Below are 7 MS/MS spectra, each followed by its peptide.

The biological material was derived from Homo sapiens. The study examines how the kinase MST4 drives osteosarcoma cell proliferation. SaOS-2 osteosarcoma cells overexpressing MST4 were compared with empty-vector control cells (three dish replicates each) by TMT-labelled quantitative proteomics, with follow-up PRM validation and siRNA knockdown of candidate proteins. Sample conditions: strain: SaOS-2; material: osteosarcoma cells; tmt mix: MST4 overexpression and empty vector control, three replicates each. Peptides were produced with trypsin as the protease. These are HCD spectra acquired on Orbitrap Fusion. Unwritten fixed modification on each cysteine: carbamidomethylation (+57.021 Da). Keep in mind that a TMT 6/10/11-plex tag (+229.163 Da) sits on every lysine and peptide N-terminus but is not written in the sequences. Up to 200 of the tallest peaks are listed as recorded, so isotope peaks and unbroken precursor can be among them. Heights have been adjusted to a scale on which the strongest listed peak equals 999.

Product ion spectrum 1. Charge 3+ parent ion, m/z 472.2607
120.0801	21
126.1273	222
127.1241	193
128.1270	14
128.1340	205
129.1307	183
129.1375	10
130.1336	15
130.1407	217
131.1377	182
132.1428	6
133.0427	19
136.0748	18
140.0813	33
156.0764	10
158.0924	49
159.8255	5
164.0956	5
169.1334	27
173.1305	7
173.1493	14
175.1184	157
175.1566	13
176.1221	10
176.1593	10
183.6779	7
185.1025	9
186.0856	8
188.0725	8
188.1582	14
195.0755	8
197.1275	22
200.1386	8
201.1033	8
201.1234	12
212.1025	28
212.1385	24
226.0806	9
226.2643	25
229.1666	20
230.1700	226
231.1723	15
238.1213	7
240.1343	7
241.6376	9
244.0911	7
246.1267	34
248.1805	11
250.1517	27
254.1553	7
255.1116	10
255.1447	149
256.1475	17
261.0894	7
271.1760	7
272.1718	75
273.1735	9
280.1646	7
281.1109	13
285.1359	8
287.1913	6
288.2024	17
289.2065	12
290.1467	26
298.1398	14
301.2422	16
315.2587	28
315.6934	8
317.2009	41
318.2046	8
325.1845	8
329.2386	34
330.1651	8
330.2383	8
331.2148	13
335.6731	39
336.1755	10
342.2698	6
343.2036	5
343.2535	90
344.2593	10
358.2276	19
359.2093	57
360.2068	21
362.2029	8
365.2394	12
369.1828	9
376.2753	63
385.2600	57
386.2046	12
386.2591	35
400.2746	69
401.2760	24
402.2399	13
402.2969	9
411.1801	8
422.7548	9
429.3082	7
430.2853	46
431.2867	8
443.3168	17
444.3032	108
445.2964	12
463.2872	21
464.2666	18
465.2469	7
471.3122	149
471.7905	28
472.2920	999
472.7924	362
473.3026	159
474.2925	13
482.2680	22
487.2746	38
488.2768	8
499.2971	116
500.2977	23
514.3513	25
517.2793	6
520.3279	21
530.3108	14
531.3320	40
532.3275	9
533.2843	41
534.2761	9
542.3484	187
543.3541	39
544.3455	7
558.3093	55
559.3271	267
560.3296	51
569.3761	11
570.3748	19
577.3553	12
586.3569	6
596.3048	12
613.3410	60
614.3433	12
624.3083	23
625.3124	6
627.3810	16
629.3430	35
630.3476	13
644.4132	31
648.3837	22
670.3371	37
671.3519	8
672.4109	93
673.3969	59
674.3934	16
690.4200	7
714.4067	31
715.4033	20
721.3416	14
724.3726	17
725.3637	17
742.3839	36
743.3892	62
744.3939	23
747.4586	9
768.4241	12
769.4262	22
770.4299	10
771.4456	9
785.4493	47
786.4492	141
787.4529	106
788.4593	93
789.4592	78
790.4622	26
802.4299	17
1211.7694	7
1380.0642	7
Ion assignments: 175.1184 is y1 +R, 288.2024 is y2 +L, 402.2399 is y3 +N, 499.2971 is y4 +P, 250.1517 is y4(2+), 613.3410 is y5 +N, 742.3839 is y6 +E, 329.2386 is b1 +V, 400.2746 is b2 +A, 542.3484 is b4 +AA, 802.4299 is b6 +ME, 158.0924 is y1-NH3, 271.1760 is y2-NH3, 482.2680 is y4-NH3, 241.6376 is y4-NH3(2+), 724.3726 is y6-H2O, 301.2422 is a1, 443.3168 is a3, 514.3513 is a4, 325.1845 is PNL internal, 230.1700 is intact tag, 126.1273 is tag reporter, 127.1241 is tag reporter, 128.1270 is tag reporter, 128.1340 is tag reporter, 129.1307 is tag reporter, 129.1375 is tag reporter, 130.1336 is tag reporter, 130.1407 is tag reporter, 131.1377 is tag reporter, 132.1428 is tag reporter M+1, 176.1221 is y1 M+1, 231.1723 is intact tag M+1, 401.2760 is b2 M+1, 500.2977 is y4 M+1, 543.3541 is b4 M+1, 614.3433 is y5 M+1
Rank 1: VAAAMENPNLR
ID confidence: very strong, 99%
Modifications: only the fixed ones
Monoisotopic mass: 1413.7601 Da
Share of listed intensity explained: 33%
Protein's organism: Homo sapiens

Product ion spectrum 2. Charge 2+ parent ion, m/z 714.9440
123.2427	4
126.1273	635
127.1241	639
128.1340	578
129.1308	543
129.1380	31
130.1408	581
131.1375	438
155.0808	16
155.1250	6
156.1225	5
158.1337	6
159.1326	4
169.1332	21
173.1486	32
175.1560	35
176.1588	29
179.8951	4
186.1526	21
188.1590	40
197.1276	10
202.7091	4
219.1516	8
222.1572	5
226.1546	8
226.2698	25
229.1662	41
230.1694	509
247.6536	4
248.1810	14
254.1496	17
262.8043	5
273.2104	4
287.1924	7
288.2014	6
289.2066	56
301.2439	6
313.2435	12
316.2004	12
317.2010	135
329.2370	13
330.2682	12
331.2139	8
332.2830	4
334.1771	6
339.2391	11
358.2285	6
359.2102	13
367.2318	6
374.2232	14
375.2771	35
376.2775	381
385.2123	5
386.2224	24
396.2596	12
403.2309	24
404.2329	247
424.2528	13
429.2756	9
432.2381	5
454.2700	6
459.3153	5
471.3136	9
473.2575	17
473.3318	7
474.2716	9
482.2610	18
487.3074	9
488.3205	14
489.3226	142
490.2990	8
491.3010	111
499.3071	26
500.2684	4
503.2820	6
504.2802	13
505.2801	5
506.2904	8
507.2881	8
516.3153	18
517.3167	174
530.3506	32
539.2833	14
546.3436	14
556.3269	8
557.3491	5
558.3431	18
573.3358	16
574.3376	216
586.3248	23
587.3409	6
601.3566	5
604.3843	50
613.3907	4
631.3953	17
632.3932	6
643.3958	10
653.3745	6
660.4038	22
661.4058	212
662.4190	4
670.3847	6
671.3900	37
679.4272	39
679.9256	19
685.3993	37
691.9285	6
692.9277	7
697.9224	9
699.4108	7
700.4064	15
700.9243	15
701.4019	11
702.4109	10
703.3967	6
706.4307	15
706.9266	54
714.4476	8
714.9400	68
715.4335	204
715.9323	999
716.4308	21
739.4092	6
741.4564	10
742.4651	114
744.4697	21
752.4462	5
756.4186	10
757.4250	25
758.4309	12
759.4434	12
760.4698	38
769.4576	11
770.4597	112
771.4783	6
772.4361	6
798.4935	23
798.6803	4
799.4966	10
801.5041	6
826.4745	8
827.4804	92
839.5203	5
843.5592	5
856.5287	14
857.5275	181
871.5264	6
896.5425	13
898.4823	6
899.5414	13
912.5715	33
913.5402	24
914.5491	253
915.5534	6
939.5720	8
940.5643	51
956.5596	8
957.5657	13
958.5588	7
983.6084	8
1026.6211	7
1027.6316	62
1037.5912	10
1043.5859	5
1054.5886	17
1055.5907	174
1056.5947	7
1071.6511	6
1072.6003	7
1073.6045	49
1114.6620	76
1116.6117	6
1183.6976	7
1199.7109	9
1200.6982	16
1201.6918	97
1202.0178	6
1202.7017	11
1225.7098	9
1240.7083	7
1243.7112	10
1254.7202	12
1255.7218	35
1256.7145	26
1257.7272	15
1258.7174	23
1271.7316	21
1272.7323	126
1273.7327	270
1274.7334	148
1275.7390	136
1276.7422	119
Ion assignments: 376.2775 is y1 +K, 473.3318 is y2 +P, 530.3506 is y3 +G, 631.3953 is y4 +T, 316.2004 is y4(2+), 744.4697 is y5 +L, 843.5592 is y6 +V, 359.2102 is b1 +E, 473.2575 is b2 +N, 685.3993 is b4 +LV, 798.4935 is b5 +L, 899.5414 is b6 +T, 956.5596 is b7 +G, 613.3907 is y4-H2O, 331.2139 is a1, 558.3431 is a3, 706.4307 is precursor-NH3(2+), 714.9400 is precursor(2+), 230.1694 is intact tag, 126.1273 is tag reporter, 127.1241 is tag reporter, 128.1340 is tag reporter, 129.1308 is tag reporter, 129.1380 is tag reporter, 130.1408 is tag reporter, 131.1375 is tag reporter, 632.3932 is y4 M+1, 799.4966 is b5 M+1
Rank 1: ENLVLTGPK
ID confidence: strong, 90%
Modifications: only the fixed ones
Monoisotopic mass: 1427.8754 Da
Share of listed intensity explained: 42%
Protein's organism: Homo sapiens

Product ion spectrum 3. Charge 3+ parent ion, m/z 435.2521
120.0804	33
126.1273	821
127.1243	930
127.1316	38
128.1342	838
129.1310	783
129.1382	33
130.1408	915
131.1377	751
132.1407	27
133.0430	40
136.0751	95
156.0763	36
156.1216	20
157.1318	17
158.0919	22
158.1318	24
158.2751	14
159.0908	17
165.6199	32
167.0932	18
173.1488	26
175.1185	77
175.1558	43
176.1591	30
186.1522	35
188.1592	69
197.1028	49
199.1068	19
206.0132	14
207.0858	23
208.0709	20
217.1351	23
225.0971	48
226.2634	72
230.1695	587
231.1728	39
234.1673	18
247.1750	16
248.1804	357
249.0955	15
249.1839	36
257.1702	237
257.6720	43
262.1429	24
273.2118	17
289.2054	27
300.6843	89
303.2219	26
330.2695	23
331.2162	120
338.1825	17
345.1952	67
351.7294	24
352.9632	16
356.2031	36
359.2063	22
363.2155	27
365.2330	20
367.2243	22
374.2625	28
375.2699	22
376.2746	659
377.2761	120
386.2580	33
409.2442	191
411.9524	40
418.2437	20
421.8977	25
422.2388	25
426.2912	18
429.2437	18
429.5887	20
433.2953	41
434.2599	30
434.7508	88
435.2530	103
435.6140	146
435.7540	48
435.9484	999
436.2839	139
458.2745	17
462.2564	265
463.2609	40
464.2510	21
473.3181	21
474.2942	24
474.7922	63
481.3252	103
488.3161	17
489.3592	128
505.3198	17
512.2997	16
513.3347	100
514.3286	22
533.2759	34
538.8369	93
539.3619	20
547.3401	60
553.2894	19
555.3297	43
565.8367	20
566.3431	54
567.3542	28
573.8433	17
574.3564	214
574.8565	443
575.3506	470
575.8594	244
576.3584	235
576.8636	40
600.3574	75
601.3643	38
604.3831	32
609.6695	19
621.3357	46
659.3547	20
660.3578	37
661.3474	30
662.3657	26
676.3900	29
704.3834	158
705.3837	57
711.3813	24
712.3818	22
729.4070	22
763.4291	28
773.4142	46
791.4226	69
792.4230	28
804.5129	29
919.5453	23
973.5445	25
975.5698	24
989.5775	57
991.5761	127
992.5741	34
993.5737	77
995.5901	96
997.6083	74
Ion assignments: 376.2746 is y1 +K, 513.3347 is y2 +H, 257.1702 is y2(2+), 600.3574 is y3 +S, 300.6843 is y3(2+), 729.4070 is y4 +E, 973.5445 is y6 +ML, 331.2162 is b1 +T, 462.2564 is b2 +M, 575.3506 is b3 +L, 704.3834 is b4 +E, 791.4226 is b5 +S, 356.2031 is y4-H2O(2+), 773.4142 is b5-H2O, 303.2219 is a1, 547.3401 is a3, 676.3900 is a4, 429.2437 is precursor-H2O(3+), 435.2530 is precursor(3+), 230.1695 is intact tag, 126.1273 is tag reporter, 127.1243 is tag reporter, 127.1316 is tag reporter, 128.1342 is tag reporter, 129.1310 is tag reporter, 129.1382 is tag reporter, 130.1408 is tag reporter, 131.1377 is tag reporter, 132.1407 is tag reporter M+1, 231.1728 is intact tag M+1, 257.6720 is y2(2+) M+1, 377.2761 is y1 M+1, 463.2609 is b2 M+1, 576.3584 is b3 M+1, 601.3643 is y3 M+1, 705.3837 is b4 M+1, 792.4230 is b5 M+1
Rank 1: TMLESHK
ID confidence: very strong, 99%
Modifications: only the fixed ones
Monoisotopic mass: 1302.7372 Da
Share of listed intensity explained: 59%
Protein's organism: Homo sapiens

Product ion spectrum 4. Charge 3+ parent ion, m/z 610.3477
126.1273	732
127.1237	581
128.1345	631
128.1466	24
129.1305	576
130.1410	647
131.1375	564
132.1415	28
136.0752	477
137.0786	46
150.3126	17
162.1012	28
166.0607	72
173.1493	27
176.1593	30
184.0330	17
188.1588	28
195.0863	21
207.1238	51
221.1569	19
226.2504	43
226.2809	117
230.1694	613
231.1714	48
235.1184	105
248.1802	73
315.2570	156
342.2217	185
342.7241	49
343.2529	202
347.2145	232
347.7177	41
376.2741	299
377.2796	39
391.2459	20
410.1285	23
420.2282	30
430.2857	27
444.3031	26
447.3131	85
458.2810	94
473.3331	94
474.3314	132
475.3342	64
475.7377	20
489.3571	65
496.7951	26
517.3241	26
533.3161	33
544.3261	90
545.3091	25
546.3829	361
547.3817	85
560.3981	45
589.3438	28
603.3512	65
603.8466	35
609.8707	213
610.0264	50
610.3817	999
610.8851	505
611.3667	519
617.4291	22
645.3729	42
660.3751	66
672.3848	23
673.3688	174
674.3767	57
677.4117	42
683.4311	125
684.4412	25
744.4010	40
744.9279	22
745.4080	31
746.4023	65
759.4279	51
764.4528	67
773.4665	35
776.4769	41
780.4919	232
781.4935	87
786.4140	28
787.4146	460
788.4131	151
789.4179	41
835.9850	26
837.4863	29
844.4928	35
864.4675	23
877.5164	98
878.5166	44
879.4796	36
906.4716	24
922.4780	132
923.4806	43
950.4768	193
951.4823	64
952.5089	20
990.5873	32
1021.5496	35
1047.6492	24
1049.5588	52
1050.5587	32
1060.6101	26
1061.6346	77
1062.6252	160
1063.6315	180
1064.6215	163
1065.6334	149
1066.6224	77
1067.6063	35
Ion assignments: 376.2741 is y1 +K, 489.3571 is y2 +L, 546.3829 is y3 +G, 683.4311 is y4 +H, 342.2217 is y4(2+), 780.4919 is y5 +P, 343.2529 is b1 +I, 430.2857 is b2 +S, 544.3261 is b3 +N, 673.3688 is b4 +E, 787.4146 is b5 +N, 950.4768 is b6 +Y, 1049.5588 is b7 +V, 315.2570 is a1, 645.3729 is a4, 922.4780 is a6, 1021.5496 is a7, 195.0863 is HG internal, 207.1238 is PH-CO internal, 235.1184 is PH internal, 136.0752 is imm Y, 230.1694 is intact tag, 126.1273 is tag reporter, 127.1237 is tag reporter, 128.1345 is tag reporter, 129.1305 is tag reporter, 130.1410 is tag reporter, 131.1375 is tag reporter, 132.1415 is tag reporter M+1, 137.0786 is imm Y M+1, 231.1714 is intact tag M+1, 342.7241 is y4(2+) M+1, 377.2796 is y1 M+1, 547.3817 is y3 M+1, 674.3767 is b4 M+1, 781.4935 is y5 M+1, 788.4131 is b5 M+1, 789.4179 is b5 M+2, 923.4806 is a6 M+1, 951.4823 is b6 M+1, 1050.5587 is b7 M+1
Rank 1: ISNENYVPHGLK
ID confidence: very strong, 99%
Modifications: only the fixed ones
Monoisotopic mass: 1828.0249 Da
Share of listed intensity explained: 60%
Protein's organism: Homo sapiens

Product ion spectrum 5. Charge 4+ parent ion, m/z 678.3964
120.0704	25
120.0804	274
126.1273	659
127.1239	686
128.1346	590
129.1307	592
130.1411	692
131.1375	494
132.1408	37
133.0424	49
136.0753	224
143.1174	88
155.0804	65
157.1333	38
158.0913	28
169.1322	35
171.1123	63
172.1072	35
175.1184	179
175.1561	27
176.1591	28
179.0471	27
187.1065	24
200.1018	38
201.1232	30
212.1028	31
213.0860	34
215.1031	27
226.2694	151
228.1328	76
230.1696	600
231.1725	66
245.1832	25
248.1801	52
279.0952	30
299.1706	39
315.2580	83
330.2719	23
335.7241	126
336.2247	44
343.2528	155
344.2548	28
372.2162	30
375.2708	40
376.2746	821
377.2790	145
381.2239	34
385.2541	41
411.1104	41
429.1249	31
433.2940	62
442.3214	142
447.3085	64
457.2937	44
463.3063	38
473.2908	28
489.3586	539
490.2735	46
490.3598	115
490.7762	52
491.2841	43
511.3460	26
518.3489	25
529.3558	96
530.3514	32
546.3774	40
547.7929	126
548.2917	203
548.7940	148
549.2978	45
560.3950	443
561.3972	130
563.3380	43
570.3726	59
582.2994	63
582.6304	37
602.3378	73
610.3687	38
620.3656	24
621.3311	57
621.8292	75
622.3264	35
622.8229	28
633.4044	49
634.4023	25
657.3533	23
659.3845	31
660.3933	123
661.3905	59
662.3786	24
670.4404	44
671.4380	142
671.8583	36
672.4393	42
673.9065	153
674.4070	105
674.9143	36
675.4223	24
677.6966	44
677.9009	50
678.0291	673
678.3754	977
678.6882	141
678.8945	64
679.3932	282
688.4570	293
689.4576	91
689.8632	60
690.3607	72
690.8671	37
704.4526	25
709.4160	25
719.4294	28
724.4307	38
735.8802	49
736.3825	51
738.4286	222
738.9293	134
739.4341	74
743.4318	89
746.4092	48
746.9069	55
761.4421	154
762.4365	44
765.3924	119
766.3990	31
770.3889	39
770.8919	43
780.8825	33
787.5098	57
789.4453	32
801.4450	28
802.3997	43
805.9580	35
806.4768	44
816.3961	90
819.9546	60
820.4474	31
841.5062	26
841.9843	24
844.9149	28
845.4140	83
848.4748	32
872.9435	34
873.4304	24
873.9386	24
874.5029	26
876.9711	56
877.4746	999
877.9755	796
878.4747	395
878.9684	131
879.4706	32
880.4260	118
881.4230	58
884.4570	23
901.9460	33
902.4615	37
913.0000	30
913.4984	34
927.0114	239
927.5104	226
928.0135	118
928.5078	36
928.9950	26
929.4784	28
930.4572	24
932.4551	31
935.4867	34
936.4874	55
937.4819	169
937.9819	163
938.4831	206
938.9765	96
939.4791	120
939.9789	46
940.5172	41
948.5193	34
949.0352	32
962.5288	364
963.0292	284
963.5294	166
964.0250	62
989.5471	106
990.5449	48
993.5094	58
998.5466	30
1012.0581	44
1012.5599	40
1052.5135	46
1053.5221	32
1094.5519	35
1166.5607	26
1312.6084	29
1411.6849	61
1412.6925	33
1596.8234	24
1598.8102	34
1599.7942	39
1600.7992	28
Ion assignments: 376.2746 is y1 +K, 489.3586 is y2 +I, 245.1832 is y2(2+), 560.3950 is y3 +A, 688.4570 is y4 +Q, 343.2528 is b1 +I, 442.3214 is b2 +V, 529.3558 is b3 +S, 660.3933 is b4 +M, 761.4421 is b5 +T, 989.5471 is b7 +LD, 673.9065 is b8(2+) +K, 738.4286 is b9(2+) +E, 819.9546 is b10(2+) +Y, 877.4746 is b11(2+) +D, 927.0114 is b12(2+) +V, 962.5288 is b13(2+) +A, 1012.0581 is b14(2+) +V, 670.4404 is y4-H2O, 511.3460 is b3-H2O, 743.4318 is b5-H2O, 315.2580 is a1, 143.1174 is VA-CO internal, 171.1123 is VA internal, 172.1072 is QA-CO internal, 187.1065 is VS internal, 200.1018 is QA internal, 215.1031 is DV internal, 228.1328 is VQ internal, 279.0952 is YD internal, 299.1706 is AVQ internal, 473.2908 is DK internal, 765.3924 is DKEY internal, 136.0753 is imm Y, 230.1696 is intact tag, 126.1273 is tag reporter, 127.1239 is tag reporter, 128.1346 is tag reporter, 129.1307 is tag reporter, 130.1411 is tag reporter, 131.1375 is tag reporter, 132.1408 is tag reporter M+1, 231.1725 is intact tag M+1, 344.2548 is b1 M+1, 377.2790 is y1 M+1, 490.3598 is y2 M+1, 561.3972 is y3 M+1, 661.3905 is b4 M+1, 674.4070 is b8(2+) M+1, 674.9143 is b8(2+) M+2, 675.4223 is b8(2+) M+3, 689.4576 is y4 M+1, 738.9293 is b9(2+) M+1, 739.4341 is b9(2+) M+2, 766.3990 is DKEY internal M+1, 877.9755 is b11(2+) M+1, 878.4747 is b11(2+) M+2, 878.9684 is b11(2+) M+3, 927.5104 is b12(2+) M+1, 928.0135 is b12(2+) M+2, 928.5078 is b12(2+) M+3, 963.0292 is b13(2+) M+1, 963.5294 is b13(2+) M+2, 964.0250 is b13(2+) M+3, 990.5449 is b7 M+1, 1012.5599 is b14(2+) M+1
Rank 1: IVSMTLDKEYDVAVQAIK
ID confidence: very strong, 99%
Modifications: only the fixed ones
Monoisotopic mass: 2709.5595 Da
Share of listed intensity explained: 61%
Protein's organism: Homo sapiens

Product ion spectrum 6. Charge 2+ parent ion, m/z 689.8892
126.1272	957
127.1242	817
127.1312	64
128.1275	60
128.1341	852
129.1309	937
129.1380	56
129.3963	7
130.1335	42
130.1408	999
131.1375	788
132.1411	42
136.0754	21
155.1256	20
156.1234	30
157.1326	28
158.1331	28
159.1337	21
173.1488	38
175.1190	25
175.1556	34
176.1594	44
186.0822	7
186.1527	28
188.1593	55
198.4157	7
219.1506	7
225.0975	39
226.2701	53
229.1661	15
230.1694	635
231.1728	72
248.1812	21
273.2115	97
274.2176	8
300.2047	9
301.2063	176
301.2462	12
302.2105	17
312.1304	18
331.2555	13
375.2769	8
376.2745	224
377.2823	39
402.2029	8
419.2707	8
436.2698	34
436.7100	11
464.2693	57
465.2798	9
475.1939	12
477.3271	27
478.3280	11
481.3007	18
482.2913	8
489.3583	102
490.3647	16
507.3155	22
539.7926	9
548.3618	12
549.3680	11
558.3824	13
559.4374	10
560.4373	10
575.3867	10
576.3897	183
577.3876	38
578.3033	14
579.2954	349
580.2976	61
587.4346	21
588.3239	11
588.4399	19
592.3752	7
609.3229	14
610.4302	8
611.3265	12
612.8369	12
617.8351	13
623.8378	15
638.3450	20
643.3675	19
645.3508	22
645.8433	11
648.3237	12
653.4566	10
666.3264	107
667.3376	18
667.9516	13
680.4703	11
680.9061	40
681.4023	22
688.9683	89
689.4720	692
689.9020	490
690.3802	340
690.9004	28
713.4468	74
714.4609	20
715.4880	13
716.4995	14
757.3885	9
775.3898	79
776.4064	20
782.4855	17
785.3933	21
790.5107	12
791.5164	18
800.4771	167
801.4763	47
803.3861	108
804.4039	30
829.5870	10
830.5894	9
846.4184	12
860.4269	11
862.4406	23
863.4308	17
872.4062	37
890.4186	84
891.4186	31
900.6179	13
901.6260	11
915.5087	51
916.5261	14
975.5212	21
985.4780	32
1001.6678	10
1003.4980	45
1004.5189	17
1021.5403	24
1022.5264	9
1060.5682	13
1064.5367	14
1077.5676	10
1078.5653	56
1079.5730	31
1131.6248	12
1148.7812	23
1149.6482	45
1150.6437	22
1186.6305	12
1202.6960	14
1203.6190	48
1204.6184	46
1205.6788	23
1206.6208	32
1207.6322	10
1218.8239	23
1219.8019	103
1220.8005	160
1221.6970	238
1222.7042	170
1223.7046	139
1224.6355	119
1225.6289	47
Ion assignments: 376.2745 is y1 +K, 489.3583 is y2 +L, 576.3897 is y3 +S, 713.4468 is y4 +H, 800.4771 is y5 +S, 915.5087 is y6 +D, 1078.5653 is y7 +Y, 539.7926 is y7(2+), 301.2063 is b1 +A, 464.2693 is b2 +Y, 579.2954 is b3 +D, 666.3264 is b4 +S, 803.3861 is b5 +H, 890.4186 is b6 +S, 1003.4980 is b7 +L, 558.3824 is y3-H2O, 1060.5682 is y7-H2O, 872.4062 is b6-H2O, 436.7100 is b6-H2O(2+), 273.2115 is a1, 436.2698 is a2, 775.3898 is a5, 225.0975 is SH internal, 312.1304 is SHS internal, 136.0754 is imm Y, 230.1694 is intact tag, 126.1272 is tag reporter, 127.1242 is tag reporter, 127.1312 is tag reporter, 128.1275 is tag reporter, 128.1341 is tag reporter, 129.1309 is tag reporter, 129.1380 is tag reporter, 130.1335 is tag reporter, 130.1408 is tag reporter, 131.1375 is tag reporter, 132.1411 is tag reporter M+1, 231.1728 is intact tag M+1, 274.2176 is a1 M+1, 302.2105 is b1 M+1, 490.3647 is y2 M+1, 577.3876 is y3 M+1, 580.2976 is b3 M+1, 801.4763 is y5 M+1, 891.4186 is b6 M+1, 1079.5730 is y7 M+1
Rank 1: AYDSHSLK
ID confidence: very strong, 99%
Modifications: only the fixed ones
Monoisotopic mass: 1377.7658 Da
Share of listed intensity explained: 66%
Protein's organism: Homo sapiens

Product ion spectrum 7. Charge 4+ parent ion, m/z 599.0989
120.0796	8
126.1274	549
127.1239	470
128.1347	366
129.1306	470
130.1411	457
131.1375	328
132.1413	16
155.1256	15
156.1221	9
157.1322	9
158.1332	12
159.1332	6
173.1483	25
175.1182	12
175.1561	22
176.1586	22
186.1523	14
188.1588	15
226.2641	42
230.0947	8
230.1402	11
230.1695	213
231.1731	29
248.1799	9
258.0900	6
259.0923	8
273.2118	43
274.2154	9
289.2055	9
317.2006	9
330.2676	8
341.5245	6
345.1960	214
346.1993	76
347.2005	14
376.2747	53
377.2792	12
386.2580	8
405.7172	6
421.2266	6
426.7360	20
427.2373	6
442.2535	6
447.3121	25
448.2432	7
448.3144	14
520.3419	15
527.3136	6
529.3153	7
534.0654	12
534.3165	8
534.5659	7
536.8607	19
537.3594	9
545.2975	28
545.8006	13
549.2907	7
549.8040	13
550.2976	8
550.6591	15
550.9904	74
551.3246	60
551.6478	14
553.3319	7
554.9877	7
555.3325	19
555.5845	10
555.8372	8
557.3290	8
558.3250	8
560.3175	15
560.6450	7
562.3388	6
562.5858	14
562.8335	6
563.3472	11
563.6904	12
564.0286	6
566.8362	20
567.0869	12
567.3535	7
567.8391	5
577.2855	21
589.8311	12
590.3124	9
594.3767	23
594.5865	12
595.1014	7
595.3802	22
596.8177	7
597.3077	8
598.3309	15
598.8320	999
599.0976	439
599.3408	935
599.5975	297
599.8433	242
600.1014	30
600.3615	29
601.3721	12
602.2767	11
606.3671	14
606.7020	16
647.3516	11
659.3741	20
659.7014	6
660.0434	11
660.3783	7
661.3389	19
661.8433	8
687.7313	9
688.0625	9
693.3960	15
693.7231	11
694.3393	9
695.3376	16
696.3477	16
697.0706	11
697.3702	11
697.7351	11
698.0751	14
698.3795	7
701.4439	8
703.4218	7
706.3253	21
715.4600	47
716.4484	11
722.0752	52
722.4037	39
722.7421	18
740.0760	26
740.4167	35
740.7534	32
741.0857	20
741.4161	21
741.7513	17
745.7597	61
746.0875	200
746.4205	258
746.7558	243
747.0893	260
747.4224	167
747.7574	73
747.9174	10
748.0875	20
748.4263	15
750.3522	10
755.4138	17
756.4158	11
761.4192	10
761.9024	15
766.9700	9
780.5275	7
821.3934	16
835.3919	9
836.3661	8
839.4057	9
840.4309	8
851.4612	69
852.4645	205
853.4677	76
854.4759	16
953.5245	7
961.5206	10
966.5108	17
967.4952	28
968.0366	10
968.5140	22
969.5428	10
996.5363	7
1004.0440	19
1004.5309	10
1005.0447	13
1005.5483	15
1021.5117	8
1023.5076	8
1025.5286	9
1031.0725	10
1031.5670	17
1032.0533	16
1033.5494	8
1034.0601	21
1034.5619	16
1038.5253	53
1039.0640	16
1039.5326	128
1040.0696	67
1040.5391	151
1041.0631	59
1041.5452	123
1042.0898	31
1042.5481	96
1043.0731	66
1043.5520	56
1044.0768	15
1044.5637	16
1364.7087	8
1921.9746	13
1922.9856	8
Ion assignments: 715.4600 is y4, 536.8607 is y5(2+) +K, 601.3721 is y6(2+) +E, 520.3419 is y7(3+) +K, 563.3472 is y8(3+) +E, 606.3671 is y9(3+) +E, 317.2006 is b1 +S, 448.2432 is b2 +M, 577.2855 is b3 +E, 706.3253 is b4 +E, 596.8177 is b6(2+) +EK, 661.3389 is b7(2+) +E, 560.3175 is b8(3+) +K, 289.2055 is a1, 549.2907 is a3, 594.5865 is precursor-H2O(4+), 599.0976 is precursor(4+), 230.1695 is intact tag, 126.1274 is tag reporter, 127.1239 is tag reporter, 128.1347 is tag reporter, 129.1306 is tag reporter, 130.1411 is tag reporter, 131.1375 is tag reporter, 132.1413 is tag reporter M+1, 231.1731 is intact tag M+1, 537.3594 is y5(2+) M+1, 606.7020 is y9(3+) M+1, 661.8433 is b7(2+) M+1
Rank 1: SMEEEKEKPKLE
ID confidence: strong, 90%
Modifications: only the fixed ones
Monoisotopic mass: 2392.3695 Da
Share of listed intensity explained: 33%
Protein's organism: Homo sapiens